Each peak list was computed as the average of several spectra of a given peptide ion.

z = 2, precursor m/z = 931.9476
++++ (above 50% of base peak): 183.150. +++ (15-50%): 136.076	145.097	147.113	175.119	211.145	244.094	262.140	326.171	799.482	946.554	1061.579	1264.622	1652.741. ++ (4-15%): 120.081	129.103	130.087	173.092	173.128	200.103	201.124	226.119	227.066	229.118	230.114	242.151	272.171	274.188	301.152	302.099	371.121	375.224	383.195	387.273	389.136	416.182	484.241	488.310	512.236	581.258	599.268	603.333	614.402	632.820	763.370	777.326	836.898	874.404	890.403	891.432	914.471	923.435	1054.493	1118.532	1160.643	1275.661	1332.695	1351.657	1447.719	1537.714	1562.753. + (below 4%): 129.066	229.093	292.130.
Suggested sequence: TAQDN(deam)GDVDFGQNLIVR
How sure: 99%
Also possible: -
PTMs: deamidation on N5; Elemental formula: C78H123N23O30; Calculated mass: 1861.8806 Da; Explained intensity: 32%; Residues whose order the peaks leave open: T1-A2, G11-Q12, N13-L14
Fragment matches: 175.119 is y1, 274.188 is y2, 387.273 is y3, 614.402 is y5, 799.482 is y7, 946.554 is y8, 1061.579 is y9, 1160.643 is y10, 1275.661 is y11, 1332.695 is y12, 1447.719 is y13, 1562.753 is y14, 173.092 is b2, 301.152 is b3, 416.182 is b4, 836.898 is y15-H2O²⁺, 145.097 is a2, 923.435 is precursor-NH3²⁺, 120.081 is imm(F)

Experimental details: The biological material was derived from Escherichia coli. Fragmentation by HCD.